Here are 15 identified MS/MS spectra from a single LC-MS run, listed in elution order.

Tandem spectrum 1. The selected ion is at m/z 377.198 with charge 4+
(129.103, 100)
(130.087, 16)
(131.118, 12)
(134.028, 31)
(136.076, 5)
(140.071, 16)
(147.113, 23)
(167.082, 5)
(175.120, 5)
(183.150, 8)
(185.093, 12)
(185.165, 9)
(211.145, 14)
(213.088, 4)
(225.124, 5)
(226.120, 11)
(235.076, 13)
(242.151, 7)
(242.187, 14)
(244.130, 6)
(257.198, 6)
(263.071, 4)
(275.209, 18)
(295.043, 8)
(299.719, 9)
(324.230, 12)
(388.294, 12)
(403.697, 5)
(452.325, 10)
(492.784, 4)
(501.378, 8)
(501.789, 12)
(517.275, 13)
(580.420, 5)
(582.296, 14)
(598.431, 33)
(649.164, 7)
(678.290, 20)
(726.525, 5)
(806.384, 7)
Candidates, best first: {"LQTC[+58.0055]C[+58.0055]DKPLLKK": "probable"}
Identified fragments: 129.103 = y1-H2O, 598.431 = y5, 147.113 = y1, 275.209 = y2, 130.087 = y1-NH3, 582.296 = y9++, 388.294 = y3, 324.230 = int(PLL), 501.789 = y8++, 452.325 = int(KPLL), 299.719 = y5++, 501.378 = y4, 242.151 = b2, 257.198 = y2-H2O, 225.124 = b2-NH3, 726.525 = y6, 492.784 = y8-H2O++

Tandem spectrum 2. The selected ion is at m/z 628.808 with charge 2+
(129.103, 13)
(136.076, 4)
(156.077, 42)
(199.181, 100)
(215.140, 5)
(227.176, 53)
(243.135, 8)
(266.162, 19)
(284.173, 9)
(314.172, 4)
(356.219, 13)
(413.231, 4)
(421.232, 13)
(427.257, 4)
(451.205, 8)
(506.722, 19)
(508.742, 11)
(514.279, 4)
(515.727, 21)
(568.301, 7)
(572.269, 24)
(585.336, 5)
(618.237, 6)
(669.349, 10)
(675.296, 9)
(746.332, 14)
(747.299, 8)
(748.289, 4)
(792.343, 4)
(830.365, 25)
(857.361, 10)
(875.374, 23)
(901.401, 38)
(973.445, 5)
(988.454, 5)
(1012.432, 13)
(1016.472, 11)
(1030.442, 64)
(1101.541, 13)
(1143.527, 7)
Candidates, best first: {"LLEAC[+58.0055]TFHKH": "probable"}
Identified fragments: 199.181 = a2, 1030.442 = y8, 227.176 = b2, 156.077 = y1, 901.401 = y7, 830.365 = y6, 572.269 = y9++, 515.727 = y8++, 506.722 = y8-H2O++, 266.162 = y2-H2O, 1101.541 = b9, 1012.432 = y8-H2O, 356.219 = b3, 421.232 = y3, 669.349 = y5, 284.173 = y2, 243.135 = int(LE), 451.205 = y7++, 568.301 = y4, 1143.527 = y9, 215.140 = int(LE-CO), 973.445 = b8, 314.172 = int(LEA), 514.279 = int(TFHK), 413.231 = int(FHK), 427.257 = b4

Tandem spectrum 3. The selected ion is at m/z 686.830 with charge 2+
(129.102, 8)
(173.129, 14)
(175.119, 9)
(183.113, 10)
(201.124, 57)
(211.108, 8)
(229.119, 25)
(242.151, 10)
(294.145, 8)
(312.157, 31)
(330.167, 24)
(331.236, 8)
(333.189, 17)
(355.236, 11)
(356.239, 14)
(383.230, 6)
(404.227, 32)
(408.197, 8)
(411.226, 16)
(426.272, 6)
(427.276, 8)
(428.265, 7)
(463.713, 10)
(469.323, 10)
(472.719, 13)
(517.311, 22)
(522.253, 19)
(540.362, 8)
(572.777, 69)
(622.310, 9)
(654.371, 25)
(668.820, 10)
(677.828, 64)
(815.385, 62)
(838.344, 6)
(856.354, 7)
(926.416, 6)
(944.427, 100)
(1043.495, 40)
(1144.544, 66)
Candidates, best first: {"EVTVEC[+58.0055]HIAGTR": "probable"}
Identified fragments: 944.427 = y8, 572.777 = y10++, 1144.544 = y10, 677.828 = precursor-H2O++, 815.385 = y7, 201.124 = a2, 1043.495 = y9, 404.227 = y4, 312.157 = b3-H2O, 654.371 = y6, 229.119 = b2, 330.167 = b3, 517.311 = y5, 522.253 = y9++, 333.189 = y3, 411.226 = b4-H2O, 472.719 = y8++, 242.151 = int(IAG), 463.713 = y8-H2O++, 175.119 = y1, 622.310 = y11++, 211.108 = b2-H2O, 408.197 = y7++, 856.354 = b7, 926.416 = y8-H2O, 838.344 = b7-H2O

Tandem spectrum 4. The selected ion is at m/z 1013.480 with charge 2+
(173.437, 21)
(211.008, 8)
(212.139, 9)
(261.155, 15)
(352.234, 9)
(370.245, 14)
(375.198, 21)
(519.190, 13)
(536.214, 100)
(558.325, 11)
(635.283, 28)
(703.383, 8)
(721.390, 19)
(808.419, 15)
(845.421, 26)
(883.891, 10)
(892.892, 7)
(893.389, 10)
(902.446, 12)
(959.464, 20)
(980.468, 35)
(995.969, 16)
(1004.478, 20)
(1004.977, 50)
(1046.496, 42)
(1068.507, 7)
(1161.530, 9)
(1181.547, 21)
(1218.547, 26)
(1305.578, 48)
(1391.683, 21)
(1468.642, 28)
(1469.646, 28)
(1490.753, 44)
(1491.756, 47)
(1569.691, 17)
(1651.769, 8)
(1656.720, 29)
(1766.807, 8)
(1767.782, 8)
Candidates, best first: {"KIQSTYSGDSGGPLVC[+58.0055]NNK": "probable"}
Identified fragments: 536.214 = y4, 1004.977 = precursor-NH3++, 1305.578 = y13, 1491.756 = b15 isotope, 1490.753 = b15, 1046.496 = y10, 980.468 = b9, 1656.720 = y16, 1469.646 = y14 isotope, 635.283 = y5, 1468.642 = y14, 1218.547 = y12, 845.421 = y7, 1391.683 = b14, 375.198 = y3, 1181.547 = b12, 959.464 = y9, 1004.478 = precursor-H2O++, 721.390 = b6, 1569.691 = y15, 261.155 = y2, 808.419 = b7, 370.245 = b3, 519.190 = y4-NH3, 902.446 = y8, 558.325 = b5, 883.891 = y17-H2O++, 893.389 = y17++ isotope, 352.234 = b3-H2O, 1161.530 = y11, 1651.769 = b16, 703.383 = b6-H2O, 892.892 = y17++

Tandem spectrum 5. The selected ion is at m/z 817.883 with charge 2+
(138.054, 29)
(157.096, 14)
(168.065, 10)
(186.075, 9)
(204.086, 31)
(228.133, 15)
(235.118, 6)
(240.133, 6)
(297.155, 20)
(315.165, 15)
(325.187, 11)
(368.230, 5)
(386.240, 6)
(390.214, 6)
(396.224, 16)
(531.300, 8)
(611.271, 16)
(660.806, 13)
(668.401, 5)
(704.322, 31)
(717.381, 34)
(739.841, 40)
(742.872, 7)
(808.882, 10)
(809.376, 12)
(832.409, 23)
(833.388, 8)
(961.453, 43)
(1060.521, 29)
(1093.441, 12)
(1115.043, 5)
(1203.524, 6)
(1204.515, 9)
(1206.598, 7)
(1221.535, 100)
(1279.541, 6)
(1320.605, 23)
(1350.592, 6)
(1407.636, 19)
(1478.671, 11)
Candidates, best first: {"GVASVC[+58.0055]VEDWNNRK": "probable"}
Identified fragments: 1221.535 = y9, 961.453 = y7, 739.841 = y12++, 717.381 = y5, 704.322 = y11++, 1060.521 = y8, 1320.605 = y10, 832.409 = y6, 297.155 = b4-H2O, 1407.636 = y11, 611.271 = y9++, 396.224 = b5-H2O, 315.165 = b4, 228.133 = b3, 157.096 = b2, 660.806 = y10++, 809.376 = precursor-NH3++, 1478.671 = y12, 808.882 = precursor-H2O++, 1204.515 = y9-NH3, 531.300 = y4, 1203.524 = y9-H2O

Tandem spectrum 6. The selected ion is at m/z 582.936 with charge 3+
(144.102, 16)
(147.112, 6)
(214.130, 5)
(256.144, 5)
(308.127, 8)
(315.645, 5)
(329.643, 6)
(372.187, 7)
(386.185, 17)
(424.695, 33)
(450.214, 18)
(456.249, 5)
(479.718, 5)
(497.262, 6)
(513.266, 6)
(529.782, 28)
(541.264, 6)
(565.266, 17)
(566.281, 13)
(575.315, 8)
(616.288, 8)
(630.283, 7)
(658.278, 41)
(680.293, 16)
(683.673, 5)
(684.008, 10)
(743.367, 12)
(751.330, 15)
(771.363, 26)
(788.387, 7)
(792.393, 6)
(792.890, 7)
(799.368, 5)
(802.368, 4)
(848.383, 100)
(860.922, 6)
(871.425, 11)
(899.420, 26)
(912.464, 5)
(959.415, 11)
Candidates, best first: {"GRPWC[+58.0055]LQPADSGLC[+58.0055]K": "probable"}
Identified fragments: 848.383 = y8, 658.278 = b5, 424.695 = y8++, 899.420 = b7, 771.363 = b6, 450.214 = b7++, 565.266 = y5, 386.185 = b6++, 680.293 = y6, 751.330 = y7, 743.367 = a6, 959.415 = y9-NH3, 871.425 = a7, 308.127 = y2, 630.283 = a5, 541.264 = int(PADSGL), 329.643 = b5++, 147.112 = y1, 497.262 = b4, 479.718 = y9-H2O++, 214.130 = b2

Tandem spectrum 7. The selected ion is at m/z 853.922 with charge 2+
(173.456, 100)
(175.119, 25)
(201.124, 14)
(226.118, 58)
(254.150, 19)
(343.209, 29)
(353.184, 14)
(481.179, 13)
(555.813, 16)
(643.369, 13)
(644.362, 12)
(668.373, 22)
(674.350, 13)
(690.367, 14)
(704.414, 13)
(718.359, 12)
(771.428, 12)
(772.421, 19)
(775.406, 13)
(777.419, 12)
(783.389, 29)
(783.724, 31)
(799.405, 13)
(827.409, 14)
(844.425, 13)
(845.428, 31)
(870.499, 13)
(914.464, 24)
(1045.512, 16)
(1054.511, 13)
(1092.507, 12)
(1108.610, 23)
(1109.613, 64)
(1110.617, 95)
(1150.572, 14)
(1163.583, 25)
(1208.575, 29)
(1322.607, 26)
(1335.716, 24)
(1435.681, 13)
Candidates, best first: {"ATVLNYMSHC[+58.0055]IQIR": "probable"}
Identified fragments: 845.428 = precursor-NH3++, 1208.575 = y9, 1322.607 = y10, 175.119 = y1, 914.464 = y7, 254.150 = b3-H2O, 1045.512 = y8, 827.409 = y6, 690.367 = y5, 775.406 = b7-H2O, 1435.681 = y11, 718.359 = y11++, 644.362 = b6-H2O

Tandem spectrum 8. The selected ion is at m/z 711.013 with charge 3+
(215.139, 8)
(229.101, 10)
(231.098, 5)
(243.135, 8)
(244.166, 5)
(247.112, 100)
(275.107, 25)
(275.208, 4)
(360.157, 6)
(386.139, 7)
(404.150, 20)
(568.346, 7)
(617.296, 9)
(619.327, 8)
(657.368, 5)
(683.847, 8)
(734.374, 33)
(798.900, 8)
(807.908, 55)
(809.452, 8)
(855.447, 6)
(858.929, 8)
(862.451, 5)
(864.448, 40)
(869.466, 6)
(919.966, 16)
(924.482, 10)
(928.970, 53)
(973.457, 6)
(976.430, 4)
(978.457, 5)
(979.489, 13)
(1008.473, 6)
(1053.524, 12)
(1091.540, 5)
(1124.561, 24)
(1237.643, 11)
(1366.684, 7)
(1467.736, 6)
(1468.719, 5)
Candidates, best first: {"C[+58.0055]LELFTELAEDKENYKK": "probable"}
Identified fragments: 247.112 = a2, 807.908 = y13++, 928.970 = y15++, 864.448 = y14++, 734.374 = y12++, 275.107 = b2, 1124.561 = y9, 404.150 = b3, 919.966 = y15-H2O++, 1053.524 = y8, 1237.643 = y10, 924.482 = y7, 243.135 = int(LE), 619.327 = y10++, 215.139 = int(LE-CO), 683.847 = y11++, 809.452 = y6, 798.900 = y13-H2O++, 1366.684 = y11, 386.139 = b3-H2O, 1467.736 = y12, 855.447 = y14-H2O++, 1468.719 = y12 isotope, 231.098 = int(TE), 275.208 = y2

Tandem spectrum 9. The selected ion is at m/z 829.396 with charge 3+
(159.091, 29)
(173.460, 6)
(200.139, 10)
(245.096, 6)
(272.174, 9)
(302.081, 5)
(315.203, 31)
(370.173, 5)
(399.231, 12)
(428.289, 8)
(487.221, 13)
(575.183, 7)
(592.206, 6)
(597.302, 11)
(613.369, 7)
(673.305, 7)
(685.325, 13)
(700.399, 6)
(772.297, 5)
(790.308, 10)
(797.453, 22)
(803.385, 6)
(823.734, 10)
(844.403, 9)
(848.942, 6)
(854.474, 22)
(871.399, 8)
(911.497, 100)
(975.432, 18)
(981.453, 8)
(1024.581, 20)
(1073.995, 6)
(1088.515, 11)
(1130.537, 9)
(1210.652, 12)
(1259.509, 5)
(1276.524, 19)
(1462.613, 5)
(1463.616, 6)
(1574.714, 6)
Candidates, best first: {"C[+58.0055]SATGNPTPM[+15.9949]LEWIGGPSGQLPAK": "probable"}
Identified fragments: 911.497 = y10, 315.203 = y3, 159.091 = imm(W), 854.474 = y9, 797.453 = y8, 1024.581 = y11, 1276.524 = b12, 685.325 = int(PTPM[+15.9949]LE), 487.221 = int(PM[+15.9949]LE), 399.231 = y8++, 1210.652 = y12, 200.139 = y2-H2O, 790.308 = b8, 428.289 = y4, 613.369 = y6, 575.183 = b6-NH3, 673.305 = int(PM[+15.9949]LEW), 848.942 = y16++, 592.206 = b6, 1463.616 = b13 isotope, 245.096 = int(PM[+15.9949]), 700.399 = y7, 370.173 = int(TGNP), 302.081 = b3-H2O, 772.297 = b8-H2O, 1462.613 = b13

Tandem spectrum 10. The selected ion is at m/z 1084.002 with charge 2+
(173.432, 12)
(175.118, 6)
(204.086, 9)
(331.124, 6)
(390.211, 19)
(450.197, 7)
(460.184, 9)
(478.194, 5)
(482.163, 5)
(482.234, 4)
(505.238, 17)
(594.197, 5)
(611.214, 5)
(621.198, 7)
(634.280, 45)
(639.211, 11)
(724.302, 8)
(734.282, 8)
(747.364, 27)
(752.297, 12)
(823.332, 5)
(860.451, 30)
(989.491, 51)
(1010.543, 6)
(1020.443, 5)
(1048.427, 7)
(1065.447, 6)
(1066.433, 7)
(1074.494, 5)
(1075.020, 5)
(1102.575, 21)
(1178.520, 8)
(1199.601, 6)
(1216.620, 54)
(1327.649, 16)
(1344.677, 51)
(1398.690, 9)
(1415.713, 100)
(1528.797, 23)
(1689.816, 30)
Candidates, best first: {"ASDGFC[+58.0055]IAQNIELIEDSQR": "probable"}
Identified fragments: 1415.713 = y12, 1216.620 = y10, 989.491 = y8, 1344.677 = y11, 634.280 = y5, 1689.816 = y14, 860.451 = y7, 747.364 = y6, 1528.797 = y13, 1102.575 = y9, 390.211 = y3, 505.238 = y4, 1327.649 = y11-NH3, 752.297 = b7, 639.211 = b6, 1398.690 = y12-NH3, 460.184 = b5-H2O, 734.282 = b7-H2O, 724.302 = a7, 1178.520 = b11, 450.197 = a5, 621.198 = b6-H2O, 175.118 = y1, 331.124 = b4, 1199.601 = y10-NH3, 478.194 = b5, 611.214 = a6, 823.332 = b8

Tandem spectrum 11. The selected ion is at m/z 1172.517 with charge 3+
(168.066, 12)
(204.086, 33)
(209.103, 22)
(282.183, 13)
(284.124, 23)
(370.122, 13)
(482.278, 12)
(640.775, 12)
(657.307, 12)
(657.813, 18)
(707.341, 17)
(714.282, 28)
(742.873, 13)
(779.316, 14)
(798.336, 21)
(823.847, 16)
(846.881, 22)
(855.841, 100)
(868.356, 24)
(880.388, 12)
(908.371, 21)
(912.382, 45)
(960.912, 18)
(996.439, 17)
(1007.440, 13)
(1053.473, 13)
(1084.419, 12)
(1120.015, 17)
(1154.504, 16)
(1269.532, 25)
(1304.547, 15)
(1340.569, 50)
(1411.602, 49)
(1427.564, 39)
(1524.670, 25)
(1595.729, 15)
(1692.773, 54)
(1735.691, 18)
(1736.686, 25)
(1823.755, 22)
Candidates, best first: {"AHC[+58.0055]LSEVEHDTM[+15.9949]PADLPAIAADFVEDQEVC[+58.0055]K": "probable"}
Identified fragments: 855.841 = b15++, 1692.773 = y15, 1340.569 = y11, 1411.602 = y12, 912.382 = b16++, 1427.564 = b12, 714.282 = b12++, 1269.532 = y10, 284.124 = int(PAD), 209.103 = b2, 846.881 = y15++, 1823.755 = b16, 798.336 = b7, 908.371 = y7, 960.912 = b17++, 996.439 = b18++, 1154.504 = y9, 1595.729 = y14, 779.316 = y6, 1007.440 = y8, 282.183 = int(LPA), 370.122 = b3, 640.775 = b11++

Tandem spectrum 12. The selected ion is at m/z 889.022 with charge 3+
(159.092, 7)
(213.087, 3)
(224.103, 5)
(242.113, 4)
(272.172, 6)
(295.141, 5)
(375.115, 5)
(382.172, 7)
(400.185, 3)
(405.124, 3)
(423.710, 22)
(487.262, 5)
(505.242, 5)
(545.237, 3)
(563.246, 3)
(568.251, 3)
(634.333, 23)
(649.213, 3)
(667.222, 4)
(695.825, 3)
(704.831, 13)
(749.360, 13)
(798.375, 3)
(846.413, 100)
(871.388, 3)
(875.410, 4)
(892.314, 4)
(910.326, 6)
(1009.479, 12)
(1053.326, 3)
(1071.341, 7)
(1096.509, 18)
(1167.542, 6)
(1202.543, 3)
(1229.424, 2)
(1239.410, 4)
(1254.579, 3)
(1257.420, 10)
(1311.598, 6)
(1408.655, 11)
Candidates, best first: {"DGSDYEGWC[+58.0055]WPGSASYPDFTNPR": "probable"}
Identified fragments: 846.413 = y7, 634.333 = y5, 423.710 = y7++, 1096.509 = y9, 749.360 = y6, 704.831 = y13++, 1009.479 = y8, 1408.655 = y13, 1257.420 = b10, 1071.341 = b9, 159.092 = imm(W), 1167.542 = y10, 1311.598 = y12, 910.326 = b8, 272.172 = y2, 224.103 = int(PGS-H2O), 487.262 = y4, 505.242 = y8++, 375.115 = b4, 1239.410 = b10-H2O, 667.222 = b6, 242.113 = int(PGS), 892.314 = b8-H2O, 1254.579 = y11, 1053.326 = b9-H2O, 400.185 = int(PGSAS), 649.213 = b6-H2O, 405.124 = int(GWC[+58.0055]), 213.087 = int(PD), 563.246 = int(PGSASY), 695.825 = y13-H2O++, 1229.424 = a10

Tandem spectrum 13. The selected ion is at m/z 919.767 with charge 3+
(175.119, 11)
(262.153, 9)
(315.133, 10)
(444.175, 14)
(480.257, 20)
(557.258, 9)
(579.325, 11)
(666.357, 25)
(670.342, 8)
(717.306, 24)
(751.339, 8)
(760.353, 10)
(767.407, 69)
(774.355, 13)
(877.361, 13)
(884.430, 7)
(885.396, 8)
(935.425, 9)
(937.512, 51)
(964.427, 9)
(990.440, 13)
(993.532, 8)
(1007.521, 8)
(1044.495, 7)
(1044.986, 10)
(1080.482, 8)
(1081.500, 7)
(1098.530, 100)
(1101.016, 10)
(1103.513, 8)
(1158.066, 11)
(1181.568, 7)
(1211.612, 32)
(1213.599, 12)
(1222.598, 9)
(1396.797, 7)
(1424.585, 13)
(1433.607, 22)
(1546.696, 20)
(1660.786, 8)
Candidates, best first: {"ADQELLM[+15.9949]YSHDNIIC[+58.0055]GITSVAFSR": "probable"}
Identified fragments: 1098.530 = y10, 767.407 = y7, 937.512 = y9, 1211.612 = y11, 666.357 = y6, 717.306 = b12++, 1433.607 = b12, 480.257 = y4, 1546.696 = b13, 444.175 = b4, 579.325 = y5, 175.119 = y1, 1044.986 = y18++ isotope, 1101.016 = y19++, 315.133 = b3, 557.258 = b5, 262.153 = y2, 670.342 = b6, 1081.500 = y10-NH3, 1044.495 = y18++

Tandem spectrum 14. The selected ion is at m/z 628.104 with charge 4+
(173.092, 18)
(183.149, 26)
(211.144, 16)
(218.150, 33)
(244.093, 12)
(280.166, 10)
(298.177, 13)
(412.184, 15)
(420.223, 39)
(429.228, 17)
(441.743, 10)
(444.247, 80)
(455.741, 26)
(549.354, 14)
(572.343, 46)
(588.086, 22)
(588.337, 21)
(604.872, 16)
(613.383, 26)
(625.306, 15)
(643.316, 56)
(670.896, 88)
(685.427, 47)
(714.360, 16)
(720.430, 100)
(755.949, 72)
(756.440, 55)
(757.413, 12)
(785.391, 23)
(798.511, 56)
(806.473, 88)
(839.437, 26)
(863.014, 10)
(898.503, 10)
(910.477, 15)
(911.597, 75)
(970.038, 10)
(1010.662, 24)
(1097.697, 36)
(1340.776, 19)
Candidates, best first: {"AAPLSLC[+58.0055]ALTAVDQSVLLLKPEAK": "probable"}
Identified fragments: 720.430 = y13++, 670.896 = y12++, 806.473 = y15++, 444.247 = y4, 911.597 = y8, 755.949 = y14++, 643.316 = int(PLSLC[+58.0055]A), 798.511 = y7, 756.440 = y14++ isotope, 685.427 = y6, 572.343 = y5, 1097.697 = y10, 218.150 = y2, 613.383 = y11++, 183.149 = int(PL-CO), 1010.662 = y9, 785.391 = b8, 1340.776 = y12, 173.092 = int(TA), 604.872 = y11-NH3++, 211.144 = int(PL), 549.354 = y10++, 298.177 = int(PLS), 244.093 = int(DQ), 970.038 = y18-H2O++, 280.166 = int(PLS-H2O), 863.014 = y16++

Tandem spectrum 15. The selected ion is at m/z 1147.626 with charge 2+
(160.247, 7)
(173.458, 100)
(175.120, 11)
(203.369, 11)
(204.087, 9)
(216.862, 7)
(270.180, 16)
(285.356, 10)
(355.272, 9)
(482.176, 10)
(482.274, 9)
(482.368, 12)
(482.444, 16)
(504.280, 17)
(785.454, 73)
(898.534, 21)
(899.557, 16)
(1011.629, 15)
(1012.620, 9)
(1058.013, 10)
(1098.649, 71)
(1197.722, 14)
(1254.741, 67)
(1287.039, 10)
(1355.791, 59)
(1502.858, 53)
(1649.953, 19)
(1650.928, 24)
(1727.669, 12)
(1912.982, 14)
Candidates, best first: {"IVGLC[+58.0055]TFFTGVSLLPAISIER": "probable"}
Identified fragments: 785.454 = y7, 1098.649 = y10, 1254.741 = y12, 1355.791 = y13, 1502.858 = y14, 898.534 = y8, 1649.953 = y15, 504.280 = y4, 270.180 = b3, 1011.629 = y9, 1197.722 = y11, 175.120 = y1, 1012.620 = y9 isotope

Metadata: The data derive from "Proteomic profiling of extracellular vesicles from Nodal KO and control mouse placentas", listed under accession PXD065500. The origin of the sample is Mus musculus. Proteins were subjected to digestion with trypsin. Measurements were performed with Orbitrap Fusion as the instrument.